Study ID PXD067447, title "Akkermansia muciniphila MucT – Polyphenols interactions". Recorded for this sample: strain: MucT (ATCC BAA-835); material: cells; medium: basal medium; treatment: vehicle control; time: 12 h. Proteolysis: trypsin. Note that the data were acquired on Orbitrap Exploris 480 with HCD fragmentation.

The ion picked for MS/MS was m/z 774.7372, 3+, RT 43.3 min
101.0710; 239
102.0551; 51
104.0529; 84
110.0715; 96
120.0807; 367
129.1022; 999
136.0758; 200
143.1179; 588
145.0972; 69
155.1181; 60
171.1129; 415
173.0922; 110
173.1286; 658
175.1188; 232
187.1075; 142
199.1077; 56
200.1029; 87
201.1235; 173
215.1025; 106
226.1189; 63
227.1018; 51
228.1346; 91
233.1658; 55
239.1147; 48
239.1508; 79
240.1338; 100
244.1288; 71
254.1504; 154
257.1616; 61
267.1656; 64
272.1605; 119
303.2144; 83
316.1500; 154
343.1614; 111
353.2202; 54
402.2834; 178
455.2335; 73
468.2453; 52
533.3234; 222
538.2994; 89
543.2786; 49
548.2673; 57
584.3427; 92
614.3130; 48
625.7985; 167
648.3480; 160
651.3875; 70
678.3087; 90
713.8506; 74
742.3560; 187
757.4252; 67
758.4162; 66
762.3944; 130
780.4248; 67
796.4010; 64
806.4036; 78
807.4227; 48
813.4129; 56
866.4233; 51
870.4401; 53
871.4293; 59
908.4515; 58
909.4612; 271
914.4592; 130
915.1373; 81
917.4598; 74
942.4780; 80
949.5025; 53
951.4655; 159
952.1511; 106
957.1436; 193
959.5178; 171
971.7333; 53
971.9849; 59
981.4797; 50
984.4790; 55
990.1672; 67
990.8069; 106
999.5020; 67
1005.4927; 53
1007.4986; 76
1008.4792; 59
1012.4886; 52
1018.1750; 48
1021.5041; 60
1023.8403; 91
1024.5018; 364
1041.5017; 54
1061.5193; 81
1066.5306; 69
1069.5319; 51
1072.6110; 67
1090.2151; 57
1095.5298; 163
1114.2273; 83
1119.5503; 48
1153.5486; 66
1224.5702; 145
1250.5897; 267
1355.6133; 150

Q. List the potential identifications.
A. FKIDLLNDIPEDEEISLYR [secure]

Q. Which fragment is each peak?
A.
- imm(F), 120.0807
- y8, 1024.5018
- y7, 909.4612
- y10, 1250.5897
- y1, 175.1188
- imm(Y), 136.0758
- b8, 959.5178
- y10^2, 625.7985
- int LND, 343.1614
- y4, 538.2994
- b8-NH3, 942.4780
- y7^2, 455.2335
- b4-NH3^2, 244.1288
- y5, 651.3875
- y6, 780.4248
- b9, 1072.6110
- y9, 1153.5486
- b17-NH3^2, 984.4790
- imm(E), 102.0551

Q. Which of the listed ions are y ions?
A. y1, y4, y5, y6, y7, y8, y9 and y10.